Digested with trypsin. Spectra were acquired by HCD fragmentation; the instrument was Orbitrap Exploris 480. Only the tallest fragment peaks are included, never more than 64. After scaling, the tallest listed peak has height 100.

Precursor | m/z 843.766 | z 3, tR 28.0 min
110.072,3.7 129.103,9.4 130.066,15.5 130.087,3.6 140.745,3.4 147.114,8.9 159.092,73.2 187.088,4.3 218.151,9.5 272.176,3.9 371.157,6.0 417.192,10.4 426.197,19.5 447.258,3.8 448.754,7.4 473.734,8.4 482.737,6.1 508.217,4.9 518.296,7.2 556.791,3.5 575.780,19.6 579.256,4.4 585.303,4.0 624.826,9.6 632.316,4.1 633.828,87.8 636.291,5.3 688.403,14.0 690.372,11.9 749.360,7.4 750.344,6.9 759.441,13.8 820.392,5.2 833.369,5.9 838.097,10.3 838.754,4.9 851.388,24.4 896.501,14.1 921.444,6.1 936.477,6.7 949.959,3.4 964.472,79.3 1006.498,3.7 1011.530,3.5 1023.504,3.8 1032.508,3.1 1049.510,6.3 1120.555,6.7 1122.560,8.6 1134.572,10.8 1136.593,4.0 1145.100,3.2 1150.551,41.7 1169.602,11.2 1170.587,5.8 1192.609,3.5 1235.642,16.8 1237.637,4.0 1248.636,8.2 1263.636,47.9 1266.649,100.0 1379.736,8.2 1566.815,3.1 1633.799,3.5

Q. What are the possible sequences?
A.
1. RMQGYNTLWLPGTDHAGIATQAK (confidence 0.99)

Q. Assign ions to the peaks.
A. 1266.65 is y13, 633.83 is y13++, 964.47 is b8, 159.09 is W immonium, 1263.64 is b10, 1150.55 is b9, 851.39 is b7, 575.78 is b9++, 426.20 is b7++, 1235.64 is a10, 896.50 is y9, 688.40 is y7, 759.44 is y8, 690.37 is y14++, 1169.60 is y12, 417.19 is b7-H2O++, 838.10 is parent-NH3+++, 624.83 is y13-H2O++, 218.15 is y2, 129.10 is y1-H2O, 147.11 is y1, 1122.56 is a9, 473.73 is b8-H2O++, 1248.64 is y13-H2O, 1379.74 is y14, 448.75 is y9++, 518.30 is y5, 750.34 is b6, 936.48 is a8, 482.74 is b8++, 921.44 is b16++, 371.16 is int. PGTD, 833.37 is b7-H2O, 636.29 is b5, 508.22 is int. PGTDH, 579.26 is int. PGTDHA, 632.32 is b10++, 585.30 is y12++, 447.26 is y4, 110.07 is H immonium, 1006.50 is b18++, 130.09 is y1-NH3, 1011.53 is y10, 1633.80 is b14, 556.79 is y11++, 949.96 is b17++

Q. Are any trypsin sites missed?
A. Yes; the enzyme missed 1, after R1.